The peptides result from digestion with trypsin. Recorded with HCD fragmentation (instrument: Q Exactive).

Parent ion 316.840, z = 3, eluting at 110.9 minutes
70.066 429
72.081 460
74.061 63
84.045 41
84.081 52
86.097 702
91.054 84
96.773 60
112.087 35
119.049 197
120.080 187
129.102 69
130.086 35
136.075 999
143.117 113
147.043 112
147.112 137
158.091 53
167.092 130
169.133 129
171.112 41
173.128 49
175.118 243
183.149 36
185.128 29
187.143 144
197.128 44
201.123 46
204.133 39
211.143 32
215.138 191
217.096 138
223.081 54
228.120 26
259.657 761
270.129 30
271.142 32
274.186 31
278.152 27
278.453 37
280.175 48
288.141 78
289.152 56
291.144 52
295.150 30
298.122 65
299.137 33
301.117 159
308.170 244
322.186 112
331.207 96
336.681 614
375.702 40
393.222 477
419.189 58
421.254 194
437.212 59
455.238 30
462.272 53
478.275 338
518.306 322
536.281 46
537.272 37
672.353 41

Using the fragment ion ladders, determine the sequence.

At charge 3+, a precursor m/z of 316.840 gives a neutral mass of 947.498 Da.

y series, C-terminal residue first, counted from water plus a proton (19.018):
y1 175.118: +156.100 = R
y2 274.186: +99.068 = V
y3 331.207: +57.021 = G
y4 478.275: +147.068 = F
y5 672.353: +194.078 = H(+57.02)
Intact peptide (MH+) less the final y ion: 276.15 = maybe L/I + Y; order not shown

The steps fix {276.15}H(cam)FGVR, where a mass stands for residues that they leave open.

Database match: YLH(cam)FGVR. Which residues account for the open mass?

276.15: YL, 276.147 by calculation
Peptide mass: 947.498 Da (calculated).

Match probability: 90%
Annotation:
72.081 imm(V)
86.097 imm(L/I)
112.087 imm(R-NH3)
120.080 imm(F)
136.075 imm(Y)
158.091 y1-NH3
175.118 y1
274.186 y2
280.175 int. LH(cam)-CO
308.170 int. LH(cam)
331.207 y3
336.681 y5++
393.222 y6++
455.238 int. LH(cam)F
478.275 y4
672.353 y5